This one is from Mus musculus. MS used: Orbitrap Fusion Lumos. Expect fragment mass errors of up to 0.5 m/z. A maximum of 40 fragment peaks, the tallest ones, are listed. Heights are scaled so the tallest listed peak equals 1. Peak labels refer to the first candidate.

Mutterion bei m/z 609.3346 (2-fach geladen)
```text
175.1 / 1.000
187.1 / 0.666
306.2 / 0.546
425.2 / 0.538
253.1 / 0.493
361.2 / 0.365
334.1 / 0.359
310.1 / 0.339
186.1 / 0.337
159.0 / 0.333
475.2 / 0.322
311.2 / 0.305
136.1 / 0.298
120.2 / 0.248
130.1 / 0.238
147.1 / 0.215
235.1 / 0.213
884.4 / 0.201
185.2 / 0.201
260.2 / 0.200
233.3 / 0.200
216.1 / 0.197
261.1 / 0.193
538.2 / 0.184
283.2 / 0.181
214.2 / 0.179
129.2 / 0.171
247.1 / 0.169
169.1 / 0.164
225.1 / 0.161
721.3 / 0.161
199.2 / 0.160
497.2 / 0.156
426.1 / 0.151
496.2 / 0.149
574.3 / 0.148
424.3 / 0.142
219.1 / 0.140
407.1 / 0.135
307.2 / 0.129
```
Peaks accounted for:
129.2	a(1) or y(1)-H2O
130.1	y(1)-NH3
147.1	y(1)
253.1	b(2)-NH3
260.2	y(2)
361.2	y(5)++
425.2	y(6)++
475.2	y(7)++
574.3	y(4)
721.3	y(5)
First choice: RLVKM[Oxidation]AY[Phospho]LK [99%]
Intensity explained: 27% | Precursor neutral mass: 1216.655 Da | Order taken from the database: R1-L2, A6-Y7